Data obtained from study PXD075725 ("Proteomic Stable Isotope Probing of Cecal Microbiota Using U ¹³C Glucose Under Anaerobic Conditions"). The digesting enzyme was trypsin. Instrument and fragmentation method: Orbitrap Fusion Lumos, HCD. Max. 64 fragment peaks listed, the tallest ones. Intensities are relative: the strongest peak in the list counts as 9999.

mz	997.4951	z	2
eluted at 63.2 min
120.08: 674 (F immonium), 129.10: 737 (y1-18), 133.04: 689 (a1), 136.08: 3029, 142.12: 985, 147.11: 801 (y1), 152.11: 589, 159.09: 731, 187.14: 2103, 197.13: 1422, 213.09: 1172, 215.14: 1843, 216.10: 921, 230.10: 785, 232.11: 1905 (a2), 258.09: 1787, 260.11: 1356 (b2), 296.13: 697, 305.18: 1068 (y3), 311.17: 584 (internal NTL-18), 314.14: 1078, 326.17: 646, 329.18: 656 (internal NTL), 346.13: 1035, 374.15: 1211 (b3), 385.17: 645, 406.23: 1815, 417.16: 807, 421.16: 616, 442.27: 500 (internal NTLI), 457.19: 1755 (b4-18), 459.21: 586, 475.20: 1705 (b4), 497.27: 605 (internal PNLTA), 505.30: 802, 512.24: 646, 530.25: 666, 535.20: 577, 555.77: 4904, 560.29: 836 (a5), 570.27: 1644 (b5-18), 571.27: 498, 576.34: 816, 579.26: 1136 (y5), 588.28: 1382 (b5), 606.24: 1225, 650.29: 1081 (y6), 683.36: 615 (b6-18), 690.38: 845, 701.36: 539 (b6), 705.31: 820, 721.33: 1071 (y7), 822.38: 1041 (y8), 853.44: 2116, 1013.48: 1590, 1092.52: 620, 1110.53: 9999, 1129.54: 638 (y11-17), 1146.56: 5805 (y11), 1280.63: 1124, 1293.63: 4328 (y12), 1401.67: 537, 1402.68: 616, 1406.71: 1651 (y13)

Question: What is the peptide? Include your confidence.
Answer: C[Carbamidomethyl]VNTLIFPNLTAANC[Carbamidomethyl]TGK (confidence 0.99)